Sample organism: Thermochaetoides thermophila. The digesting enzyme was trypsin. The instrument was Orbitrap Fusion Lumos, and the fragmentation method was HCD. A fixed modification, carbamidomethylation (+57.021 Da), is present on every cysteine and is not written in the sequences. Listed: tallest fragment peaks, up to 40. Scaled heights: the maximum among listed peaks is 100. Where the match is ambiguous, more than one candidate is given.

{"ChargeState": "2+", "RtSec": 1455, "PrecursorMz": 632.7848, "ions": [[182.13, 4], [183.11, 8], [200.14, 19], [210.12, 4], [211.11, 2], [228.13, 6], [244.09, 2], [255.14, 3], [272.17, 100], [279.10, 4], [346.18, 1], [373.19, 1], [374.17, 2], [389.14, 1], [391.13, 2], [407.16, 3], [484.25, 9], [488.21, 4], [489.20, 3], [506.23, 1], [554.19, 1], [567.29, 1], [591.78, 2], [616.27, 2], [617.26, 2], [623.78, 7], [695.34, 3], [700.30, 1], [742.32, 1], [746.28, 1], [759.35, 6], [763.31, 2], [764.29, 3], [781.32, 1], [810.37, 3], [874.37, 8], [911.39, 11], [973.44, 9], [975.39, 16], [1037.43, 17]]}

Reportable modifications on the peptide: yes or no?
Yes. Modification(s): oxidation on M6.

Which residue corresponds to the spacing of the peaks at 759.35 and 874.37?
With a residue mass of 115.03, aspartate (D) matches the gap of 115.02.

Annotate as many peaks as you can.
{"y2": 272.17, "y4": 484.25, "y6": 759.35, "y7": 874.37, "y8": 1037.43, "b2": 228.13, "b4": 506.23, "b6": 781.32, "y2-NH3": 255.14, "y5-CH4SO": 567.29, "y6-CH4SO": 695.34, "y6-NH3": 742.32, "y7-CH4SO": 810.37, "y8-CH4SO": 973.44, "b2-H2O": 210.12, "b2-NH3": 211.11, "b3-H2O": 373.19, "b3-NH3": 374.17, "b4-H2O": 488.21, "b4-NH3": 489.20, "b5-H2O": 616.27, "b5-NH3": 617.26, "b6-H2O": 763.31, "b6-NH3": 764.29, "b8-H2O": 975.39, "a2": 200.14, "parent-H2O++": 623.78, "int. DQ": 244.09, "int. YD": 279.10, "int. DQM(+15.99)": 391.13, "int. YDQ": 407.16, "int. YDQM(+15.99)": 554.19}

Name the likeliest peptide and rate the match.
1. QVYDQM(+15.99)PDPR (99%)

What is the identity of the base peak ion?
m/z: 272.17 | Ion: y2 | Description: the last 2 residues (PR), charge 1+

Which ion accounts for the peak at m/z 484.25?
Peak at m/z 484.25, assigned y4: the last 4 residues (PDPR), charge 1+.

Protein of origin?
NADH-ubiquinone oxidoreductase-like protein (CTHT_0046020, G0S9I6, Chaetomium thermophilum), residues 153 to 162.

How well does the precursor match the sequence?
The deviation from the calculated m/z of 632.7850 is -0.3 ppm.